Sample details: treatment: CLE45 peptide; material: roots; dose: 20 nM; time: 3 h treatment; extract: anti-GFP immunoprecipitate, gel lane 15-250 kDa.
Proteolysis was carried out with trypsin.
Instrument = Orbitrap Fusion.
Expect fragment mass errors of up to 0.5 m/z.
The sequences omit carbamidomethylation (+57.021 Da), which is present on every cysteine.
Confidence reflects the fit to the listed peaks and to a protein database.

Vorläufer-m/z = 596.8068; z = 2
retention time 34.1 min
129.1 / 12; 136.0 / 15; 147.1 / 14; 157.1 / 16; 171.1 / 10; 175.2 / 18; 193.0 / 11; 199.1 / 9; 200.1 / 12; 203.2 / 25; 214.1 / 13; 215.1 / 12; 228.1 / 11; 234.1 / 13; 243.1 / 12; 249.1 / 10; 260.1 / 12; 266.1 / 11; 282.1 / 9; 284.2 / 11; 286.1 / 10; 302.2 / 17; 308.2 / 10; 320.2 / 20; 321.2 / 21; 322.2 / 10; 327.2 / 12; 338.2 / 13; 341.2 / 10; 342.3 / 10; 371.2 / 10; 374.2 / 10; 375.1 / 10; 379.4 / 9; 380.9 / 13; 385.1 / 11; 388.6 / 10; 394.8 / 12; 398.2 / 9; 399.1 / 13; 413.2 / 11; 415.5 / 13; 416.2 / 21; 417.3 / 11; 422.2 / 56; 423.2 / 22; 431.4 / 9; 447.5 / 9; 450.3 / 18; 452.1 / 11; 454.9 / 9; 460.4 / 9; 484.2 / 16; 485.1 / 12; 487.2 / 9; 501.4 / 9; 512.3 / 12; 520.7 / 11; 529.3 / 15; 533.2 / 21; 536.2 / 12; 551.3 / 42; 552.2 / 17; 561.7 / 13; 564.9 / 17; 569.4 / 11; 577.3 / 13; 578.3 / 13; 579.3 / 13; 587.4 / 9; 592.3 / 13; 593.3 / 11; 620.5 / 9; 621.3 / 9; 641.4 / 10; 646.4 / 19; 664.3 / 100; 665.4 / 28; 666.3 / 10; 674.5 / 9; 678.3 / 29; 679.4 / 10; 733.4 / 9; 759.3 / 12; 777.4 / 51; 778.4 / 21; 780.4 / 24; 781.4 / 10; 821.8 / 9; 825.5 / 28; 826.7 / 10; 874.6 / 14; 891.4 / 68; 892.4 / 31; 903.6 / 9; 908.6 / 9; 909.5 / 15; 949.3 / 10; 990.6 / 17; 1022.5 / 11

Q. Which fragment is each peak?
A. y1 +K at 147.1, y2 +S at 234.1, y3 +S at 321.2, y4 +T at 422.2, y5 +E at 551.3, y6 +I at 664.3, y7 +I at 777.4, y8 +N at 891.4, y9 +V at 990.6, b3 +SDV at 302.2, b4 +N at 416.2, b5 +I at 529.3, y1-H2O at 129.1, y5-H2O at 533.2, b3-H2O at 284.2, b4-H2O at 398.2, b4-NH3 at 399.1, a2 at 175.2, y4 13C at 423.2, y5 13C at 552.2, y6 13C at 665.4, y7 13C at 778.4, y8 13C at 892.4

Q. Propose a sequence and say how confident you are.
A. SDVNIIETSSK (high, 99%)

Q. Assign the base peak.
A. You are looking at y6 at m/z 664.3, which corresponds to the last 6 residues (IETSSK), charge 1+.

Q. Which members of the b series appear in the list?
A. b3, b4 and b5.

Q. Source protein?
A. Uridine kinase-like protein 3 (UKL3, Q8VYB2), residues 5 to 15 (not unique: other genes encoding it, 4).

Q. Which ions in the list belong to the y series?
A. y1, y2, y3, y4, y5, y6, y7, y8 and y9.